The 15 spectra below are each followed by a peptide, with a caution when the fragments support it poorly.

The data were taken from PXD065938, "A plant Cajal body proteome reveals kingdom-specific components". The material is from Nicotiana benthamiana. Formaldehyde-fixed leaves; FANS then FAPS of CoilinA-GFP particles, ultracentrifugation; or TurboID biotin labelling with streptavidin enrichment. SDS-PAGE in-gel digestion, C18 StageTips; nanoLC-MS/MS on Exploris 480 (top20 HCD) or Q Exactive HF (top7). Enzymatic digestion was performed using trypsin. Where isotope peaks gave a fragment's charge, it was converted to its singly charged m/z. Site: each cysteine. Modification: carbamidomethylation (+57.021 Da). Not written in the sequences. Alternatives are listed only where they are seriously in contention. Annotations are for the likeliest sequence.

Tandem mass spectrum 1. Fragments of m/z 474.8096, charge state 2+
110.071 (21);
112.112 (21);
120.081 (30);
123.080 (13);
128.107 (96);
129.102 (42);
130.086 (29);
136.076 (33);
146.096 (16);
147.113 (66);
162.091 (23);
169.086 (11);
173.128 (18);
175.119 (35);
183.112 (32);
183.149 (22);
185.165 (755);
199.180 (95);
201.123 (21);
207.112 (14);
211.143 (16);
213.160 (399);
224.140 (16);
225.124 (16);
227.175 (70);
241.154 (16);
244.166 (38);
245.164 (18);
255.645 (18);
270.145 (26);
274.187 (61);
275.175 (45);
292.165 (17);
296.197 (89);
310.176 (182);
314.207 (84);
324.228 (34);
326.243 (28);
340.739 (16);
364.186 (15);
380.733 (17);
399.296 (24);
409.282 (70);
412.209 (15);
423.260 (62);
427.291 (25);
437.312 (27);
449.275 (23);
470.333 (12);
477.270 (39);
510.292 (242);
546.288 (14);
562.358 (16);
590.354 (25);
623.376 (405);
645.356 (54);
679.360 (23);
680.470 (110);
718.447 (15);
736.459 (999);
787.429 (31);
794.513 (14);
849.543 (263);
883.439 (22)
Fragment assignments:
y6	736.459
a2	185.165
y5	623.376
b2	213.160
y7	849.543
y4	510.292
y2	310.176
int(LI-CO)	199.180
int(ILS-H2O)	296.197
int(ILS)	314.207
int(LI)	227.175
y1	147.113
y3	423.260
y1-H2O	129.102
int(LSLY)	477.270
immonium Y	136.076
int(LS-H2O)	183.112
y1-NH3	130.086
b3	326.243
int(LILS)	427.291
int(LS)	201.123
int(LS-CO)	173.128
y2-H2O	292.165
y6-H2O	718.447
int(SLY)	364.186
Ranked matches:
  VLILSLYK 0.98

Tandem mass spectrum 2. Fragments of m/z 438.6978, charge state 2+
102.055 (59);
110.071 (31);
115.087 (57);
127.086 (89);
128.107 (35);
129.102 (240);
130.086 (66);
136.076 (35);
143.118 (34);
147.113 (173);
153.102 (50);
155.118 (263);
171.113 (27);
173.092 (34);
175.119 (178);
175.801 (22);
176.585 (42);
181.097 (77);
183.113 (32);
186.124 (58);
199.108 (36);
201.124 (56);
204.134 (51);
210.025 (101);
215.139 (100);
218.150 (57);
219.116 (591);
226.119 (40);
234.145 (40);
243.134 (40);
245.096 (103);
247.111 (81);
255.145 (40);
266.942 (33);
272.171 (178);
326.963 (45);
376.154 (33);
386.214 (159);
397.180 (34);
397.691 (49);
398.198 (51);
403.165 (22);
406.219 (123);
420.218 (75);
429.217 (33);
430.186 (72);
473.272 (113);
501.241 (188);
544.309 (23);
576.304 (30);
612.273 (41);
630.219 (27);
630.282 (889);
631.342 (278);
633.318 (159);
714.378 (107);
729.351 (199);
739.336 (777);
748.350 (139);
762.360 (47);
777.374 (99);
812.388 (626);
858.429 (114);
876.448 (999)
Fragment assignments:
y5	630.282
a2	219.116
y6	729.351
y4	501.241
y2	272.171
y1	175.119
y3	386.214
b2	247.111
precursor-NH3^2+	430.186
immonium E	102.055
y5-H2O	612.273
y2-NH3	255.145
b3	376.154
b2-CH4SO	183.113
Ranked matches:
  M[Oxidation]VEDNPR 0.98

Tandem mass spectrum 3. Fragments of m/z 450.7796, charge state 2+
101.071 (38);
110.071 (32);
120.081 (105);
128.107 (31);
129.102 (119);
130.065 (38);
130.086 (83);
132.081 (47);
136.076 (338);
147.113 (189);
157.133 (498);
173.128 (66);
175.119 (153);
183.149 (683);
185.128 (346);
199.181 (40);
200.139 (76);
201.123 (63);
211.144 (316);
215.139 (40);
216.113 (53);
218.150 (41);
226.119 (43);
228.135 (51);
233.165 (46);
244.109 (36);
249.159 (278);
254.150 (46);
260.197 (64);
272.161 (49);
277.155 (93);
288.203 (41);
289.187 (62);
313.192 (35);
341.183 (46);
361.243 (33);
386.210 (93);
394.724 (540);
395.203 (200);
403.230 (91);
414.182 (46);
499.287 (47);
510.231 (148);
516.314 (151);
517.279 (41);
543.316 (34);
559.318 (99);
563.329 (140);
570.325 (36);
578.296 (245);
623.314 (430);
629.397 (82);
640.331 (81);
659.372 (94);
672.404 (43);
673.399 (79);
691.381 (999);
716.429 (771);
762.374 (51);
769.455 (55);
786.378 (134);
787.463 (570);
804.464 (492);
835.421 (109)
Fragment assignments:
y7	716.429
y8	787.463
a2	157.133
b2	185.128
y1	147.113
y5	516.314
y1-H2O	129.102
y4	403.230
y1-NH3	130.086
y6	629.397
y2-H2O	200.139
y2-NH3	201.123
y3	289.187
y8-H2O	769.455
b3	272.161
y5-NH3	499.287
b3-H2O	254.150
y2	218.150
Ranked matches:
  IASLLNAAK 0.99

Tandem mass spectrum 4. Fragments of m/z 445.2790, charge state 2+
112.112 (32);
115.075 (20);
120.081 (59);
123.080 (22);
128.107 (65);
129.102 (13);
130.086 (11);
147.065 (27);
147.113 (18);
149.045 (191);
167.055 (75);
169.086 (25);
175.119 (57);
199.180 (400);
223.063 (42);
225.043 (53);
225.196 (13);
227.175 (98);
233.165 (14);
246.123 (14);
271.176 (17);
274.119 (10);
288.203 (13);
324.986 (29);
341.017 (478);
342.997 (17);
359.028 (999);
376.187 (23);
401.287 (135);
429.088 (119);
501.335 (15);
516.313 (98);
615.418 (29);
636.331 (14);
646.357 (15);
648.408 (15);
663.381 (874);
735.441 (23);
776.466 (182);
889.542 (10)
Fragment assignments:
y5	663.381
a2	199.180
y6	776.466
y3	401.287
b2	227.175
y4	516.313
immonium F	120.081
y1	175.119
int(IFD)	376.187
y2-NH3	271.176
y5-NH3	646.357
y2	288.203
Ranked matches:
  IIFDLLR 0.95

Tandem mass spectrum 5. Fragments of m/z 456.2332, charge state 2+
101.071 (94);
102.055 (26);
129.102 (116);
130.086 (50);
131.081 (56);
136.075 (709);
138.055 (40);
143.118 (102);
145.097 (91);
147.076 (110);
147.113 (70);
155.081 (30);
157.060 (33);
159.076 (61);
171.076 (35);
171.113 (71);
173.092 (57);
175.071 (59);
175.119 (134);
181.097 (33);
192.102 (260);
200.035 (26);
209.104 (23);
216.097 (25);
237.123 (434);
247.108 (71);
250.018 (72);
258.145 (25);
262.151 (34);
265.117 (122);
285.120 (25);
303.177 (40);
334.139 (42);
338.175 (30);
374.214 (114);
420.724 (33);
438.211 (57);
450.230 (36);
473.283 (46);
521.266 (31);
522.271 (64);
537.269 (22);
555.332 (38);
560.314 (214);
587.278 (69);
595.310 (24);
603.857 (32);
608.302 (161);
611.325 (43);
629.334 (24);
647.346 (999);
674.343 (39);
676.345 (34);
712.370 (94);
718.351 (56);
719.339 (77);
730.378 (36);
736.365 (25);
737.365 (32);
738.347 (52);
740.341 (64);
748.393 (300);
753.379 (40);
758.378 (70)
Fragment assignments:
y6	647.346
immonium Y	136.075
a2	237.123
y7	748.393
y5	560.314
y1	175.119
b2	265.117
y3	374.214
int(SS-CO)	147.076
int(VA-CO)	143.118
immonium Q	101.071
b7-H2O	719.339
b2-H2O	247.108
int(VA)	171.113
int(SS)	175.071
y4	473.283
b3-H2O	334.139
y2	303.177
y7-H2O	730.378
int(SS-H2O)	157.060
int(SVA)	258.145
y6-H2O	629.334
Ranked matches:
  YTSSVAQR 0.99

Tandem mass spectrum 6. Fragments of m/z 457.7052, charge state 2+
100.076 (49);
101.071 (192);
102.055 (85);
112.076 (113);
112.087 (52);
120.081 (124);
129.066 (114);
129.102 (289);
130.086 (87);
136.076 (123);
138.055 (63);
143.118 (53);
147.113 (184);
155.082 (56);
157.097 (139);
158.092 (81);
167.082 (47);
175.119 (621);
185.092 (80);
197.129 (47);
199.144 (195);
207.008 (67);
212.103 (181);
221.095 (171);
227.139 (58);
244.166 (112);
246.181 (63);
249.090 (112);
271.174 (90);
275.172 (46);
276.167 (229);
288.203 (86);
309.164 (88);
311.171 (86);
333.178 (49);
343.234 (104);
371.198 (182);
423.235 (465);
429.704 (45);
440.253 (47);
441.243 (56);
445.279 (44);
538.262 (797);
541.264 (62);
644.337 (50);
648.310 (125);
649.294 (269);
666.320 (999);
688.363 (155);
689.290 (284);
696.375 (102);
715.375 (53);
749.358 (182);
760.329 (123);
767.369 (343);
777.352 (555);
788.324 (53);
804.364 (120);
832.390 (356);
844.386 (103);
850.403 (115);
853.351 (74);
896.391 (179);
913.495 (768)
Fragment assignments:
y5	666.320
y4	538.262
y1	175.119
y3	423.235
y6	767.369
y5-NH3	649.294
y2	276.167
immonium Q	101.071
y6-H2O	749.358
a2	221.095
y5-H2O	648.310
immonium F	120.081
b2	249.090
y1-NH3	158.092
b2-CH4SO	185.092
immonium R-NH3	112.087
Ranked matches:
  M[Oxidation]TQDFTR 0.98

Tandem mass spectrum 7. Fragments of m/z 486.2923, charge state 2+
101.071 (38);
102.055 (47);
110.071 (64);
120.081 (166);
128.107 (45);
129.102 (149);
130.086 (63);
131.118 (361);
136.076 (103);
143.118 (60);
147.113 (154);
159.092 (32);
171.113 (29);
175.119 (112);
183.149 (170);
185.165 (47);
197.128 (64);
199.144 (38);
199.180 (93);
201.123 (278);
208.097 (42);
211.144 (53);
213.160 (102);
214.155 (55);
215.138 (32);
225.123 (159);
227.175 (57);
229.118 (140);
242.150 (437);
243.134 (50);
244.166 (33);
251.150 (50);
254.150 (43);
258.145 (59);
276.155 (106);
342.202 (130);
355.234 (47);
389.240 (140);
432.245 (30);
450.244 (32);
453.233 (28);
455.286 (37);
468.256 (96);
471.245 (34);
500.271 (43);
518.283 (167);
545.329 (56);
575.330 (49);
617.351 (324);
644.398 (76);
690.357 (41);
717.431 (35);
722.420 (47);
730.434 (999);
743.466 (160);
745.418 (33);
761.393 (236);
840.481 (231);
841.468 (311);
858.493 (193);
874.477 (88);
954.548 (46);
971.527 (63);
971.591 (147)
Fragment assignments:
y6	730.434
b2	242.150
y5	617.351
y7-NH3	841.468
int(VE-CO)	201.123
y7-H2O	840.481
y7	858.493
y4	518.283
b2-NH3	225.123
y1	147.113
y1-H2O	129.102
y3	389.240
int(VE)	229.118
int(LVE)	342.202
y2	276.155
int(LV)	213.160
y1-NH3	130.086
y2-H2O	258.145
a2	214.155
int(EL)	243.134
int(LV-CO)	185.165
immonium E	102.055
b3	355.234
y4-H2O	500.271
immonium Q	101.071
int(LVEL)	455.286
int(VELE)	471.245
int(EL-CO)	215.138
Ranked matches:
  LQLVELEK 0.99

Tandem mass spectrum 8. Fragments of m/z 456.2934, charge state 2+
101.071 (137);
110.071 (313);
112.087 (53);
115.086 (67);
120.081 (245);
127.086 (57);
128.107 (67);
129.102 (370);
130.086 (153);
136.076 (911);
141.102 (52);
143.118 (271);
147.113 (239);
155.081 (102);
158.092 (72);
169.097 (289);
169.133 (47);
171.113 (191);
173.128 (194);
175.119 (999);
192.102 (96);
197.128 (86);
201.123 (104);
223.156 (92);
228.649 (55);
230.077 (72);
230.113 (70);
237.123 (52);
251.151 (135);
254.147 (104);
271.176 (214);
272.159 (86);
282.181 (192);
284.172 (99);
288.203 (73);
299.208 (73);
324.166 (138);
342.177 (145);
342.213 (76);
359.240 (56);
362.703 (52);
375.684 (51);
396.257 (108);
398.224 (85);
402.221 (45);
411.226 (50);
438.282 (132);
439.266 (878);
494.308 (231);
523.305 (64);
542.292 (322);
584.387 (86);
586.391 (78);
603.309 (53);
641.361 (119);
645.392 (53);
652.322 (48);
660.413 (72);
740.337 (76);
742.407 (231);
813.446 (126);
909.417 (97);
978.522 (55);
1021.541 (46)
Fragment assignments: no assignments
Ranked matches: no peptide assigned

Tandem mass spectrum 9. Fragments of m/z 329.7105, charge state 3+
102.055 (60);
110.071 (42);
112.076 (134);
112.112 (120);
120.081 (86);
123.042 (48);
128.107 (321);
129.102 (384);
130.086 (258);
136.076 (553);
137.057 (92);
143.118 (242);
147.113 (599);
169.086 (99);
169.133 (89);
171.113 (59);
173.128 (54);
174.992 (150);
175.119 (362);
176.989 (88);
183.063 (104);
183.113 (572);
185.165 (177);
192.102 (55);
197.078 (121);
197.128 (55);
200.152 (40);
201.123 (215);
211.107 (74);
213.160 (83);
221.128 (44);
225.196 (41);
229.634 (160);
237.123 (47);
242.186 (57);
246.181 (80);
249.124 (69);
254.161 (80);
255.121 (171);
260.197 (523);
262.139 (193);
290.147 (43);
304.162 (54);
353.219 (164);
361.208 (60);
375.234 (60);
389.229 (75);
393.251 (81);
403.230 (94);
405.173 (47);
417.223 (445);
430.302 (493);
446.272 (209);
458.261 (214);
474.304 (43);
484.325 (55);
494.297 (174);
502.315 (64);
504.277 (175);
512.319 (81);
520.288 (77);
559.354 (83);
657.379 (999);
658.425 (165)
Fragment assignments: no assignments
Ranked matches: unidentified

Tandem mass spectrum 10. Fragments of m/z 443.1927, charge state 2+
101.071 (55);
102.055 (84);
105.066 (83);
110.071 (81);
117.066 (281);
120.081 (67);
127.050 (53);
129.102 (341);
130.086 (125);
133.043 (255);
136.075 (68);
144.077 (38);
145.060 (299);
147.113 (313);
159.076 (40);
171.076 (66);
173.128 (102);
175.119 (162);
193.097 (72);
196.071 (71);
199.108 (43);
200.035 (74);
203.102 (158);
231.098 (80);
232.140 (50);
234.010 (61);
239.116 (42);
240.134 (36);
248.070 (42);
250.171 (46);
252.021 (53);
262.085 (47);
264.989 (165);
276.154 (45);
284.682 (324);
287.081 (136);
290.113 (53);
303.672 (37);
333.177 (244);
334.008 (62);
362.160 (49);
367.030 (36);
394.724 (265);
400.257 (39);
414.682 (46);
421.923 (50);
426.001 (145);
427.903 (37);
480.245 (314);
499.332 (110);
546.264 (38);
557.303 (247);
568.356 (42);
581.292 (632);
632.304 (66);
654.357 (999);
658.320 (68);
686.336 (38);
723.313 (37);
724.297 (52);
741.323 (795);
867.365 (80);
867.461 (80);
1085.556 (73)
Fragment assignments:
y6	741.323
y5	581.292
y1-H2O	129.102
y4	480.245
y1	147.113
b2	145.060
a2	117.066
immonium C(cam)	133.043
y3	333.177
b3-H2O	287.081
y1-NH3	130.086
immonium E	102.055
immonium F	120.081
b2-H2O	127.050
y6-NH3	724.297
y6-H2O^2+	362.160
y7^2+	414.682
y2	276.154
y6-H2O	723.313
Ranked matches:
  GSCTFGEK 0.99

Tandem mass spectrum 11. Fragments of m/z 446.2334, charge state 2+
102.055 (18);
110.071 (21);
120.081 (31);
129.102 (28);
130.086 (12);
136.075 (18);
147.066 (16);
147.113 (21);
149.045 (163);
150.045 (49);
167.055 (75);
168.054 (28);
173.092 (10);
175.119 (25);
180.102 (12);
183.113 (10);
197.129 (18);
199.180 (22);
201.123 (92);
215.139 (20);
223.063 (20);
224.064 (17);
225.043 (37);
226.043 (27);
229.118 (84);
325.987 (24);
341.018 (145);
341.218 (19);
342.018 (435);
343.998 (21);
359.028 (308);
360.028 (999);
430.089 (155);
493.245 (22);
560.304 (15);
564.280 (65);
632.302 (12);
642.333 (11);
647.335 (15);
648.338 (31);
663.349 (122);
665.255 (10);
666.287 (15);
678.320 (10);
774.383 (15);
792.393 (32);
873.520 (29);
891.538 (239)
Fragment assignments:
y6	663.349
a2	201.123
b2	229.118
y5	564.280
y7	792.393
y1-H2O	129.102
y4	493.245
y1	147.113
immonium E	102.055
y7-H2O	774.383
y1-NH3	130.086
Ranked matches:
  VEVASCVK 0.90

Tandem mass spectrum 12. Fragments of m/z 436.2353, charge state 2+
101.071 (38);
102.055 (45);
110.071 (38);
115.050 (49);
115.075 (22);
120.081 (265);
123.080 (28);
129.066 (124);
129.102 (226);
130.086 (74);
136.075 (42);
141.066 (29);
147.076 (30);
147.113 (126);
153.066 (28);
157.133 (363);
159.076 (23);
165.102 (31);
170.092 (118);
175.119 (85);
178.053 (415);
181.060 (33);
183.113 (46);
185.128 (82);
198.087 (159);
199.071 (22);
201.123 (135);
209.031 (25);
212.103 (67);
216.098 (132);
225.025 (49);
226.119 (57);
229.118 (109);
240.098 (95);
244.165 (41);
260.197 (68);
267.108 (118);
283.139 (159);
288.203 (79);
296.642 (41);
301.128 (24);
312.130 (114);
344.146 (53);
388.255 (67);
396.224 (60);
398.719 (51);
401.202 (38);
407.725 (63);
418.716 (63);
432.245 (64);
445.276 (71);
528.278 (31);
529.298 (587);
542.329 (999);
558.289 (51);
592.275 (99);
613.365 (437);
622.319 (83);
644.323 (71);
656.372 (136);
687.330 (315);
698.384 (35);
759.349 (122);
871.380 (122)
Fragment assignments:
y5	542.329
y1-H2O	129.102
int(PGQ)	283.139
b3-H2O	198.087
y6	656.372
b3	216.098
y1	147.113
b4-H2O	312.130
y1-NH3	130.086
y4	445.276
y2	260.197
y3	388.255
y8^2+	407.725
int(PGQL)	396.224
y8-H2O^2+	398.719
b2	115.050
immonium Q	101.071
Ranked matches:
  GGTNPGQLK 0.99

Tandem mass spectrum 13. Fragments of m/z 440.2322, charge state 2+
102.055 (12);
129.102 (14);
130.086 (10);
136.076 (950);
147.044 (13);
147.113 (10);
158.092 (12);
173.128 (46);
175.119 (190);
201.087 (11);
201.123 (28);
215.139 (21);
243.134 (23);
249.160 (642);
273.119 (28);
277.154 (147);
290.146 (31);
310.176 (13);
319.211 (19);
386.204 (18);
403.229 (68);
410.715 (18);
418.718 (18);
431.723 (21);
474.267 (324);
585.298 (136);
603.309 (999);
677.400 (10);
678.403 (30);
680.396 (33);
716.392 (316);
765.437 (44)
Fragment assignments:
y5	603.309
immonium Y	136.076
a2	249.160
y4	474.267
y6	716.392
y1	175.119
b2	277.154
y5-H2O	585.298
y3	403.229
y2	290.146
y2-NH3	273.119
int(LE)	243.134
int(LE-CO)	215.139
y3-NH3	386.204
y1-NH3	158.092
immonium E	102.055
int(EA)	201.087
Ranked matches:
  YLEALDR 0.95

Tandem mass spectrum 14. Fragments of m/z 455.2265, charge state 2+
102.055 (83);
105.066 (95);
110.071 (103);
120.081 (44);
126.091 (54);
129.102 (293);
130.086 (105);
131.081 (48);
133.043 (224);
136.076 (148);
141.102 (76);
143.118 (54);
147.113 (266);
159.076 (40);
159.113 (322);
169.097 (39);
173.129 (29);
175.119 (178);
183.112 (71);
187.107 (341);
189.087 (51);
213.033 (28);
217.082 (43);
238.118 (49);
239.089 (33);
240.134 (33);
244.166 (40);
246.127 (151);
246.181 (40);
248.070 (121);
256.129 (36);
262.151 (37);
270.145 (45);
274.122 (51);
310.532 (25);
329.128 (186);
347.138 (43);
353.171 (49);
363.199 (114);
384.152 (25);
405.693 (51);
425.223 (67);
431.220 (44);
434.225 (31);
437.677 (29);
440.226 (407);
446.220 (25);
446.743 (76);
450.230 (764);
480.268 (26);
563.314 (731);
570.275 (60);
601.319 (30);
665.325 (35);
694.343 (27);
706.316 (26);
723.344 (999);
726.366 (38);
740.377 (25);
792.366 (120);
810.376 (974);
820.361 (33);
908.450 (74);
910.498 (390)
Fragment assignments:
y6	723.344
y7	810.376
y4	450.230
y5	563.314
b2	187.107
a2	159.113
immonium C(cam)	133.043
b3-H2O	329.128
y1	175.119
int(CL-CO)	246.127
int(SC)	248.070
y7-H2O	792.366
y3	363.199
int(ST)	189.087
y7^2+	405.693
int(CL)	274.122
y6-H2O^2+	353.171
b3	347.138
b2-H2O	169.097
y2	262.151
y6-NH3	706.316
precursor-H2O^2+	446.220
Ranked matches:
  VSCLSTSR 0.98

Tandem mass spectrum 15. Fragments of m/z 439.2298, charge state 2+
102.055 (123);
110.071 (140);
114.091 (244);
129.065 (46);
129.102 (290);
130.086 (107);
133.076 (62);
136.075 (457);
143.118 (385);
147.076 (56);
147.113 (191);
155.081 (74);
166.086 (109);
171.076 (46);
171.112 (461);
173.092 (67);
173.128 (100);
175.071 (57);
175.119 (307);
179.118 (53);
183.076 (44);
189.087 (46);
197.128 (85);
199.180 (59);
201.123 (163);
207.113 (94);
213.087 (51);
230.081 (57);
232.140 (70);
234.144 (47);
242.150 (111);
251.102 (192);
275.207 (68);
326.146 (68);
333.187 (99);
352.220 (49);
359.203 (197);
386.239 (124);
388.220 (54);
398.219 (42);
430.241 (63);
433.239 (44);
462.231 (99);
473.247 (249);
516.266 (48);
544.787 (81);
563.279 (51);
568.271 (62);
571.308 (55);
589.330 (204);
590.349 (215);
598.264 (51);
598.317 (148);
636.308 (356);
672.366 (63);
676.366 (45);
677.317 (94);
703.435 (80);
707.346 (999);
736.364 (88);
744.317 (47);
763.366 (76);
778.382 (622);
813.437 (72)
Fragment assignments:
y6	707.346
y7	778.382
b2	171.112
immonium Y	136.075
a2	143.118
y5	636.308
y1	175.119
y4	473.247
y3	359.203
b3	242.150
Ranked matches:
  VAAYNPSR 0.95